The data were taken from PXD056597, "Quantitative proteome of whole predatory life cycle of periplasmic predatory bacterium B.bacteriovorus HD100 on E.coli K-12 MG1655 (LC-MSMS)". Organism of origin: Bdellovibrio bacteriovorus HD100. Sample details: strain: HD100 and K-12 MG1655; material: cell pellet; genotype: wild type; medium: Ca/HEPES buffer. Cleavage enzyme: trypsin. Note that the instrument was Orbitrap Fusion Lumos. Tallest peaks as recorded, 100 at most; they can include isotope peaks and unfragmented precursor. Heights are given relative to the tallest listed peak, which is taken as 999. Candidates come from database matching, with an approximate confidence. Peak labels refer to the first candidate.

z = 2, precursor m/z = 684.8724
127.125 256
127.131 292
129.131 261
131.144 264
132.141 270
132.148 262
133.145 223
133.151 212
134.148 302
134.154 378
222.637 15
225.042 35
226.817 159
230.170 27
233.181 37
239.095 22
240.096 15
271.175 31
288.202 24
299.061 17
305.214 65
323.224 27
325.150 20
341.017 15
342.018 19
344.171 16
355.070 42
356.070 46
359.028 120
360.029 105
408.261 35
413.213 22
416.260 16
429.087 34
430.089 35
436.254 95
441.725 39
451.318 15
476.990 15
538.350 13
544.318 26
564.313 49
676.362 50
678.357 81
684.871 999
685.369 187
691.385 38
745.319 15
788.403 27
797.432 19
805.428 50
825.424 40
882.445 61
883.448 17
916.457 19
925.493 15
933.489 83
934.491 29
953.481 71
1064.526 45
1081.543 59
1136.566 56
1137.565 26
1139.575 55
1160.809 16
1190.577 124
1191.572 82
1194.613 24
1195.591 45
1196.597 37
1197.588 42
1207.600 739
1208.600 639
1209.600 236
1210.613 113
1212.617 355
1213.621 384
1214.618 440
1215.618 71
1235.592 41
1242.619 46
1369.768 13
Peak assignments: reporter 127.125; reporter 127.131; reporter 129.131; reporter 131.144; reporter 132.141; reporter 132.148; reporter 133.145; reporter 133.151; reporter 134.148; reporter 134.154; y2-NH3 271.175; y2 288.202; tag ion 305.214; a1 408.261; y3 416.260; b1 436.254; y5 544.318; b2 564.313; precursor-NH3^2+ 676.362; b3 678.357; precursor^2+ 684.871; precursor^2+ iso1 685.369; y6 691.385; y7-NH3 788.403; a4 797.432; y7 805.428; b4 825.424; b5 882.445; b5 iso1 883.448; y8-NH3 916.457; a6 925.493; y8 933.489; y8 iso1 934.491; b6 953.481; b7-NH3 1064.526; b7 1081.543; b8 1194.613
Peptide call: (tmtpro)-MQNFGAQLR, probability 0.99
PTMs: a TMTpro tag on the N-terminus | Chemical formula: C53[13C]7H98N16[15N]2O16S | Matched intensity: 53% | Backbone bonds with an ion: 8 of 8 | Precursor neutral mass: 1367.730 Da